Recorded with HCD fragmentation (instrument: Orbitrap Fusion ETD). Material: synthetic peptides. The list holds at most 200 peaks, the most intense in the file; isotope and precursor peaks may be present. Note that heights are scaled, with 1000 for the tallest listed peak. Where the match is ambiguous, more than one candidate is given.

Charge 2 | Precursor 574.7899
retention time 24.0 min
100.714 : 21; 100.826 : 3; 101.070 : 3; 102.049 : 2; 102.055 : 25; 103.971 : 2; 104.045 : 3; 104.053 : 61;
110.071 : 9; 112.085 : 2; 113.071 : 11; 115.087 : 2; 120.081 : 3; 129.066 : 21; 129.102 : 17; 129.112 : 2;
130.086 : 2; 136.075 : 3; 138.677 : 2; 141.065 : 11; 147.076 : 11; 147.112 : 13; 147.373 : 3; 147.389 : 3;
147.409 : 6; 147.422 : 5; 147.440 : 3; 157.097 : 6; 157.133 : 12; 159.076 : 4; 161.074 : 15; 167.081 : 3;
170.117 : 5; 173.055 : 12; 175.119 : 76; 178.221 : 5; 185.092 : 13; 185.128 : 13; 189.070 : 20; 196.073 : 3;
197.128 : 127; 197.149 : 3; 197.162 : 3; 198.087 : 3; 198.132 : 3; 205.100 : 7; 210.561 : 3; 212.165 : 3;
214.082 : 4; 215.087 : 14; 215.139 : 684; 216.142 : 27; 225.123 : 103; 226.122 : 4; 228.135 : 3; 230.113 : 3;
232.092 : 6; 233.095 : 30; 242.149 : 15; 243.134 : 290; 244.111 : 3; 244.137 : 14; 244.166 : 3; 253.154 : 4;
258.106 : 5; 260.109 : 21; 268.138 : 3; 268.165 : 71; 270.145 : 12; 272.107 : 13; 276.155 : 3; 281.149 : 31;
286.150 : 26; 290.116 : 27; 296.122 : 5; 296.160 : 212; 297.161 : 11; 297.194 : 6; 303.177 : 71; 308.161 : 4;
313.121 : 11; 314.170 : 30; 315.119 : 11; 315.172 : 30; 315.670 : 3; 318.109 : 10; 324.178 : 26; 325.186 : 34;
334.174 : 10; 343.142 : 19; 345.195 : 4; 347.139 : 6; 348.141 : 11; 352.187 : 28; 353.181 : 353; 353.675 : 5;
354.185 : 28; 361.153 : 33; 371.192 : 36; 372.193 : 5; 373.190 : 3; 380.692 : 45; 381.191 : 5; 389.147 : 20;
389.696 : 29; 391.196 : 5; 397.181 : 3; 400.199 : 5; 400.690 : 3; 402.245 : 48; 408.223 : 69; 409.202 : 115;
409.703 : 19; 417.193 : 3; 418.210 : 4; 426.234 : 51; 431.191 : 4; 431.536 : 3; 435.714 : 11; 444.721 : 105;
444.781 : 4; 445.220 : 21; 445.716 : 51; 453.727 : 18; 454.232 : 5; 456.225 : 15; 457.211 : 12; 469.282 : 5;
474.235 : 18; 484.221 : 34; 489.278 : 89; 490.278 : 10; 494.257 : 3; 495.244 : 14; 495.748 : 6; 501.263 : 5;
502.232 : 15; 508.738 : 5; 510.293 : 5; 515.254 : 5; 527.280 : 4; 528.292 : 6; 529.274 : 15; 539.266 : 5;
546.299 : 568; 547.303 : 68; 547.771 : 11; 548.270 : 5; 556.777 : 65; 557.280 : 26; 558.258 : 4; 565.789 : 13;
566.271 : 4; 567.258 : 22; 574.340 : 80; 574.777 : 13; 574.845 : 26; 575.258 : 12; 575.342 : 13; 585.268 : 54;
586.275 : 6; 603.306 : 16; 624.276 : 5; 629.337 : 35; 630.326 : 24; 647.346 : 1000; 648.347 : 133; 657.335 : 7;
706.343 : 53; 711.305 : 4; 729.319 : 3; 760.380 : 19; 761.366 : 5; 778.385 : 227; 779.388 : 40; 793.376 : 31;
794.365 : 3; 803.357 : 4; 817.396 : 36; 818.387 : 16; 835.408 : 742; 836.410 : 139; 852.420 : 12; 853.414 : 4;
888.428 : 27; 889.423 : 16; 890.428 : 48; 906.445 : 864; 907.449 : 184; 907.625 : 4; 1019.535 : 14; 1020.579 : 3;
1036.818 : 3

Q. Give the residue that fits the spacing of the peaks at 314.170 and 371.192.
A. The observed gap, 57.022, agrees with the residue mass of glycine (G), 57.021.

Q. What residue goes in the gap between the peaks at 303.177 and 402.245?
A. The interval measures 99.068 and matches valine (V), residue mass 99.068.

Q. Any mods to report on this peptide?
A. Negative.

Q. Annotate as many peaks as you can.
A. 101.070 immonium Q, 102.055 a1, 104.053 immonium M, 112.085 immonium R-NH3, 129.066 AG internal, 129.112 immonium R, 141.065 TG-H2O internal, 157.133 LA-CO internal, 159.076 TG internal, 161.074 GM-CO internal, 175.119 y1, 185.128 LA internal, 189.070 GM internal, 205.100 MT-CO internal, 215.087 MT-H2O internal, 215.139 a2, 216.142 a2 isotope, 225.123 b2-H2O, 228.135 VQ internal, 233.095 MT internal, 242.149 LAG internal, 243.134 b2, 244.137 b2 isotope, 260.109 AGM internal, 272.107 GMT-H2O internal, 286.150 y2-NH3, 290.116 GMT internal, 296.160 b3-H2O, 297.161 b3-H2O isotope, 303.177 y2, 314.170 b3, 324.178 y6^2+, 347.139 GMTG internal, 353.181 b4-H2O, 354.185 b4-H2O isotope, 361.153 AGMT internal, 371.192 b4, 372.193 GSVQ internal, 373.190 LAGM internal, 380.692 y7-H2O^2+, 381.191 y7-H2O^2+ isotope, 389.696 y7^2+, 402.245 y3, 409.202 y8-H2O^2+, 409.703 y8-H2O^2+ isotope, 418.210 y8^2+, 444.721 y9-H2O^2+, 445.220 y9-H2O^2+ isotope, 453.727 y9^2+, 454.232 y9^2+ isotope, 474.235 a5, 484.221 b5-H2O, 489.278 y4, 490.278 y4 isotope, 501.263 y10-H2O^2+, 502.232 b5, 528.292 y5-H2O, 529.274 y5-NH3, 546.299 y5, 547.303 y5 isotope, 565.789 prec-H2O^2+, 566.271 prec-NH3^2+, 585.268 b6-H2O, 586.275 b6-H2O isotope, 629.337 y6-H2O, 647.346 y6, 648.347 y6 isotope, 729.319 b8-H2O, 760.380 y7-H2O, 761.366 y7-NH3, 778.385 y7, 779.388 y7 isotope, 817.396 y8-H2O, 818.387 y8-NH3, 835.408 y8, 836.410 y8 isotope, 888.428 y9-H2O, 889.423 y9-H2O isotope, 906.445 y9, 907.449 y9 isotope, 1019.535 y10

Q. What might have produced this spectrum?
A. ELAGMTGSVQR
Estimated confidence: 99%
Competing matches: -